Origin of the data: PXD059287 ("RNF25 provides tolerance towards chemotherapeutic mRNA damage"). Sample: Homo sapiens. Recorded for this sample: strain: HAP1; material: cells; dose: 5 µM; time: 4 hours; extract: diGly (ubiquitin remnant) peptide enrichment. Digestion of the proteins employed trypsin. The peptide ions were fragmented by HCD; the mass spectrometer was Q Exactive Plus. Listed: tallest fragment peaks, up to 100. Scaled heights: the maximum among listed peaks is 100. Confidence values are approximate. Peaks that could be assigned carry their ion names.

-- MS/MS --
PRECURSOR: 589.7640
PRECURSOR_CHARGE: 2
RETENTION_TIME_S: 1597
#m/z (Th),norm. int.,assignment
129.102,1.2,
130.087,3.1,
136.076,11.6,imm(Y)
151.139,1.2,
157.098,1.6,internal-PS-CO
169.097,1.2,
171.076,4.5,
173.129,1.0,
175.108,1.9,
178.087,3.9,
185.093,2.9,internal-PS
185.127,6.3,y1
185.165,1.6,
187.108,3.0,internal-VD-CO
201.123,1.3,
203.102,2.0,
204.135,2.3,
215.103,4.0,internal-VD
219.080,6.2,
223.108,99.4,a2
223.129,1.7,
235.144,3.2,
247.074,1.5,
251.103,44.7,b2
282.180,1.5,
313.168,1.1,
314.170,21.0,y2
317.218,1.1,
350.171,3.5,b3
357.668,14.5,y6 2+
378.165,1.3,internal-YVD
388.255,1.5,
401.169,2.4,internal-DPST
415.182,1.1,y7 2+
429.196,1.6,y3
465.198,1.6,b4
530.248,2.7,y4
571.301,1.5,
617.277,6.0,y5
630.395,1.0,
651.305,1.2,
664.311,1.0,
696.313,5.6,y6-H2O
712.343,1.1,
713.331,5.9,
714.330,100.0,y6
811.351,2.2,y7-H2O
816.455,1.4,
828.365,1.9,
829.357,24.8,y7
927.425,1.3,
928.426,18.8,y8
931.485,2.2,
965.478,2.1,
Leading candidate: SYVDPSTDER(+10.01), 99%
Modifications: a heavy SILAC label on R10; Calculated mass: 1177.5127 Da; Error: +0.7 ppm; Share of listed intensity explained: 86%; Protein: Plectin (PLEC, Q15149); Protein positions: 3982-3991; Taxon: Homo sapiens; Measured neutral mass: 1177.513 Da